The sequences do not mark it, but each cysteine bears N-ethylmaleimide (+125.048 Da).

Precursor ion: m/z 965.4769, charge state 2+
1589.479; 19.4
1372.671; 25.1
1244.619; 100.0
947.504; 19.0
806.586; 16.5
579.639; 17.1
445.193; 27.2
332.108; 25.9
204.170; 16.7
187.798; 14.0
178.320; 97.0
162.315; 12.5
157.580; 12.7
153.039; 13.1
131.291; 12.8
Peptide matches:
- DTDLLQPTQSAAVAESGAR [low, 60%]
Peak assignments: b3 = 332.108, b4 = 445.193, y13 = 1244.619, y14 = 1372.671

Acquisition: The study covers Yarrowia lipolytica and Rhodotorula toruloides. Experimental condition: strain: IFO0880; material: cells; method: label-free data-dependent acquisition, Orbitrap Fusion Lumos. Proteolytic enzyme: trypsin. Fragmentation type: HCD.